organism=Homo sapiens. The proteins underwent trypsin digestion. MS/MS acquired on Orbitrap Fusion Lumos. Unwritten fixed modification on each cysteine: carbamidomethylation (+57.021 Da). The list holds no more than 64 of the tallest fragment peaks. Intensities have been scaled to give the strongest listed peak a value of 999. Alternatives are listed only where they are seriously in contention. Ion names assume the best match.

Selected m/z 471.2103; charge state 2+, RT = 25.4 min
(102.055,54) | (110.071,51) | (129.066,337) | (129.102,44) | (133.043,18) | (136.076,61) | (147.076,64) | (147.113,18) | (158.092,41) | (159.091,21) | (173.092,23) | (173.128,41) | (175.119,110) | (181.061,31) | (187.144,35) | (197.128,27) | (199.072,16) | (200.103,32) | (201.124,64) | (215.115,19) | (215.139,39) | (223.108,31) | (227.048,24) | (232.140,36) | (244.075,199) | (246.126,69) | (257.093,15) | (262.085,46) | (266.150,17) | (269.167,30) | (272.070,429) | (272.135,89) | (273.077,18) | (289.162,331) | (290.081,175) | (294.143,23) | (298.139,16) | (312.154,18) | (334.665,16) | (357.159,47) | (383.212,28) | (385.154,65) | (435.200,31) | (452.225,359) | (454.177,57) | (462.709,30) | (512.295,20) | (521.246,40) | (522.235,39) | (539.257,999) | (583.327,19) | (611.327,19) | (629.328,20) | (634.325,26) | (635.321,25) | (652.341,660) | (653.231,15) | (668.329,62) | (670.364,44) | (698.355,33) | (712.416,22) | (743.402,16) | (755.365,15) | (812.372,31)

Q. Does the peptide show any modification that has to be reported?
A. Modifications to report: none.

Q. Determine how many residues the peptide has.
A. 8 residues.

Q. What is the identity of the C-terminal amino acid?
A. Arginine, symbol R.

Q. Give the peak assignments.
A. 175.119 [y(1)], 232.140 [y(2)], 289.162 [y(3)], 452.225 [y(4)], 539.257 [y(5)], 652.341 [y(6)], 812.372 [y(7)], 290.081 [b(2)], 158.092 [y(1)-NH3], 215.115 [y(2)-NH3], 272.135 [y(3)-NH3], 435.200 [y(4)-NH3], 521.246 [y(5)-H2O], 522.235 [y(5)-NH3], 634.325 [y(6)-H2O], 635.321 [y(6)-NH3], 272.070 [b(2)-H2O], 385.154 [b(3)-H2O], 102.055 [a(1)], 262.085 [a(2)], 173.128 [internal LS-CO], 201.124 [internal LS], 133.043 [C(cam) immonium], 136.076 [Y immonium]

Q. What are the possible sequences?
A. ECLSYGGR
ID confidence: 0.99

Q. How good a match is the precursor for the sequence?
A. Compared with the calculated m/z (471.2109), the error amounts to -1.3 ppm.

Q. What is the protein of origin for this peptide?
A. Electrogenic sodium bicarbonate cotransporter 4 (SLC4A5, Q9BY07), residues 724 to 731.

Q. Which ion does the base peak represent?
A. At m/z 539.257: y(5), corresponding to the last 5 residues (SYGGR), charge 1+.

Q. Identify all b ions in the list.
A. b2.